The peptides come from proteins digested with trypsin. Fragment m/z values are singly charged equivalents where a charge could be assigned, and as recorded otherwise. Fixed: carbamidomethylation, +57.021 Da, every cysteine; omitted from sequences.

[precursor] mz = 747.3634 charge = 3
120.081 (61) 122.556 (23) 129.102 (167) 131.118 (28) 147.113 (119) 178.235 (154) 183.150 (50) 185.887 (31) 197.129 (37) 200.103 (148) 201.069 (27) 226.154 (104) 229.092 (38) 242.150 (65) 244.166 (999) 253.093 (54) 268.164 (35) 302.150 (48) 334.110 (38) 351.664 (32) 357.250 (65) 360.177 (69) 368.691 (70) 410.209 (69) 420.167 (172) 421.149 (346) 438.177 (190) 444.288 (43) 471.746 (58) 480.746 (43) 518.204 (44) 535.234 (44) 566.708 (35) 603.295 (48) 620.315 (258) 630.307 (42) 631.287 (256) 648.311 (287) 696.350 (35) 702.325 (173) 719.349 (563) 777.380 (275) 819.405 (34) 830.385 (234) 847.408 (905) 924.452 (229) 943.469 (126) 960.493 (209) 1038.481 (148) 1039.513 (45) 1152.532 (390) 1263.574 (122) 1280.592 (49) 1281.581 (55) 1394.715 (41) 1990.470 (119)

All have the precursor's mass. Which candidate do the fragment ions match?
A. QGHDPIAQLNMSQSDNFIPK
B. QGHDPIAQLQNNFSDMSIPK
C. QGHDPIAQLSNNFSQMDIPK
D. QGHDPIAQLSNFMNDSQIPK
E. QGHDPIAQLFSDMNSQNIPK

Answer B: QGHDPIAQLQNNFSDMSIPK. Ion matches (b and y): 13 for A, 17 for B, 12 for C, 12 for D and 12 for E.

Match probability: 99%
Ions assigned: y1 (147.113); y2 (244.166); y3 (357.250); y4 (444.288); y7 (777.380); y8 (924.452); y9 (1038.481); y10 (1152.532); y11 (1280.592); b4 (438.177); b5 (535.234); b6 (648.311); b7 (719.349); b7++ (360.177); b8 (847.408); b9 (960.493); b9++ (480.746); y1-H2O (129.102); y2-H2O (226.154); y11-NH3 (1263.574); b4-H2O (420.167); b4-NH3 (421.149); b5-NH3 (518.204); b6-H2O (630.307); b6-NH3 (631.287); b7-NH3 (702.325); b7-NH3++ (351.664); b8-NH3 (830.385); b9-NH3 (943.469); b9-H2O++ (471.746); a6 (620.315); int. AQ (200.103); int. NN (229.092); int. QL (242.150); int. HD (253.093); int. SDM (334.110); imm F (120.081)